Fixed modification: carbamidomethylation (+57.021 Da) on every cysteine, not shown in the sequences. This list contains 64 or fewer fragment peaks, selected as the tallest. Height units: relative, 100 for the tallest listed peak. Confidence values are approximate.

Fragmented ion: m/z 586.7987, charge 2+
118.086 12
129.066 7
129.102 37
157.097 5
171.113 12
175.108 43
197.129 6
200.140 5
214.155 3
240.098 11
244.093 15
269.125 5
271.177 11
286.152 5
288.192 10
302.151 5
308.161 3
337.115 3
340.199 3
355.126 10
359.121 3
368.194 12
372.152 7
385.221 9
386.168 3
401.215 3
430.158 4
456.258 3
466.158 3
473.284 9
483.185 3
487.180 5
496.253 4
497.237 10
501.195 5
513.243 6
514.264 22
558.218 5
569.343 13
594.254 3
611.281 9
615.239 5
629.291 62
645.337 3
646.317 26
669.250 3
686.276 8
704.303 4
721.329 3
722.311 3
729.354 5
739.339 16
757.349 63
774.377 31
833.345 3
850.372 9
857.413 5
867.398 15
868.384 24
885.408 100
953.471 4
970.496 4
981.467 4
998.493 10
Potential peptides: {"KAANEDQQIGV": "99%"}
Molecular formula: C48H81N15O19
Monoisotopic mass: 1171.5833 Da
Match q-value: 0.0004
Order taken from the database: K1-A2
Explained peaks:
118.086 12 y1
129.066 7 n/a
129.102 37 n/a
157.097 5 y2-H2O
171.113 12 internal IG
175.108 43 y2
197.129 6 n/a
200.140 5 b2
214.155 3 n/a
240.098 11 n/a
244.093 15 internal NE
269.125 5 n/a
271.177 11 b3
286.152 5 n/a
288.192 10 y3
302.151 5 n/a
308.161 3 n/a
337.115 3 n/a
340.199 3 n/a
355.126 10 n/a
359.121 3 internal NED
368.194 12 b4-NH3
372.152 7 internal DQQ
385.221 9 b4
386.168 3 internal AANE
401.215 3 n/a
430.158 4 internal ANED
456.258 3 n/a
466.158 3 n/a
473.284 9 n/a
483.185 3 n/a
487.180 5 internal NEDQ
496.253 4 b5-H2O
497.237 10 b5-NH3
501.195 5 internal EDQQ
513.243 6 n/a
514.264 22 b5
558.218 5 n/a
569.343 13 n/a
594.254 3 n/a
611.281 9 b6-H2O
615.239 5 n/a
629.291 62 b6
645.337 3 n/a
646.317 26 n/a
669.250 3 n/a
686.276 8 n/a
704.303 4 n/a
721.329 3 n/a
722.311 3 n/a
729.354 5 a7
739.339 16 b7-H2O
757.349 63 b7
774.377 31 n/a
833.345 3 n/a
850.372 9 n/a
857.413 5 a8
867.398 15 b8-H2O
868.384 24 b8-NH3
885.408 100 b8
953.471 4 n/a
970.496 4 a9
981.467 4 b9-NH3
998.493 10 b9

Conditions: In terms of species, the sample is from Caenorhabditis elegans. Conditions of this sample: strain: syp-4::ha(ie29); gfp::cosa-1(meIs8); genotype: HA-tagged SYP-4, GFP-tagged COSA-1; material: meiotic nuclei from germline; time: young adult (48 hours after L1); medium: peptone-enriched nematode growth medium with E. coli OP50; treatment: bait: anti-HA antibody (SYP-4::HA); extract: anti-HA immunoprecipitation, in-gel digestion. The digesting enzyme was chymotrypsin.